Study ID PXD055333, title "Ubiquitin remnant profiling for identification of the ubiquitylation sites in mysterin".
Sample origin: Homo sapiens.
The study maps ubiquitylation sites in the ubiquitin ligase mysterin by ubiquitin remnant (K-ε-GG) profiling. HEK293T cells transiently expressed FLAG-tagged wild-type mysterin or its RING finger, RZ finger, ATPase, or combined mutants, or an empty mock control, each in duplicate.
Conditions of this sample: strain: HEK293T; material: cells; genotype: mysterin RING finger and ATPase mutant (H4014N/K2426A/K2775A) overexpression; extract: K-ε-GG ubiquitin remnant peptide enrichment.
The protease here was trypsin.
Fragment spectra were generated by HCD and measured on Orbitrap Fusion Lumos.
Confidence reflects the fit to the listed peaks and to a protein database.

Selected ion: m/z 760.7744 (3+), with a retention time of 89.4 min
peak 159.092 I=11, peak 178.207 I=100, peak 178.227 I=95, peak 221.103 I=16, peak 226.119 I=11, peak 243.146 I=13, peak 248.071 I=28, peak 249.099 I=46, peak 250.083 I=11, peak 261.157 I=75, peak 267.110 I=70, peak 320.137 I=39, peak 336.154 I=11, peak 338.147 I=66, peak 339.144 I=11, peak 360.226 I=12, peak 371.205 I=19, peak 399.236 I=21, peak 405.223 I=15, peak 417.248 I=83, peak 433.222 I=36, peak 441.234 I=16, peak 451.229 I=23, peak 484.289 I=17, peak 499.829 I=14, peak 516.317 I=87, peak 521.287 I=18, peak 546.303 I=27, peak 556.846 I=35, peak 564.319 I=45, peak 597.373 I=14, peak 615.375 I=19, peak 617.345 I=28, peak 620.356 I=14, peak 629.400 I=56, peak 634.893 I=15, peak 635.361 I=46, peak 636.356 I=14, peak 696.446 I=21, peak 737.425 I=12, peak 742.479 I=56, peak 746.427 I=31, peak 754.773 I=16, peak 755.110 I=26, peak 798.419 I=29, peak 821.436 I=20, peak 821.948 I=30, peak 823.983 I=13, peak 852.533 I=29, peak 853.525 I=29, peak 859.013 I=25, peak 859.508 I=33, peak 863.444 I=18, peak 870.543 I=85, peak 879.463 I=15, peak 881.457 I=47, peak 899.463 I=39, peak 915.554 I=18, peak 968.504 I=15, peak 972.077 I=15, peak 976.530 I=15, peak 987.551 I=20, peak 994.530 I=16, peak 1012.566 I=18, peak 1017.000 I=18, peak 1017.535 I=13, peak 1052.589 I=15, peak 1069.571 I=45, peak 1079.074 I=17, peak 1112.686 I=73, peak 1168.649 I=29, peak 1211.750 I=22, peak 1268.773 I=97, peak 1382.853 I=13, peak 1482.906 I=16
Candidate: EHALLAYTLGVK(gg)QLIVGVNK
Estimated confidence: very high
Modified residues: a diglycine remnant of ubiquitin on K12
Calculated mass: 2279.3002 Da
Error: +0.5 ppm
Bond coverage: 17 of 19
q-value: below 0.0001
Stretches of unproven order: E1-H2, N19-K20
Annotated peaks:
| m/z | ion |
|---|---|
| 1268.773 | y11 |
| 516.317 | y5 |
| 870.543 | y8 |
| 417.248 | y4 |
| 261.157 | y2 |
| 1112.686 | y9 |
| 267.110 | b2 |
| 338.147 | b3 |
| 742.479 | y7 |
| 629.400 | y6 |
| 881.457 | b8-H2O |
| 249.099 | b2-H2O |
| 635.361 | b6 |
| 1069.571 | b10 |
| 564.319 | b5 |
| 899.463 | b8 |
| 320.137 | b3-H2O |
| 433.222 | b4-H2O |
| 556.846 | y9++ |
| 859.508 | y15++ 13C |
| 1168.649 | b11 |
| 853.525 | y8-NH3 |
| 798.419 | b7 |
| 617.345 | b6-H2O |
| 546.303 | b5-H2O |
| 755.110 | precursor-NH3+++ |
| 859.013 | y15++ |
| 451.229 | b4 |
| 1211.750 | y10 |
| 399.236 | y4-H2O |
| 371.205 | int K(gg)Q |
| 1012.566 | b9 |
| 915.554 | y16++ |
| 484.289 | int K(gg)QL |
| 441.234 | b8-H2O++ |
| 754.773 | precursor-H2O+++ |
| 994.530 | b9-H2O |
| 1482.906 | y13 |
| 634.893 | y11++ |
| 597.373 | int K(gg)QLI |
| 243.146 | y2-H2O |
| 360.226 | y3 |
| 226.119 | b4++ |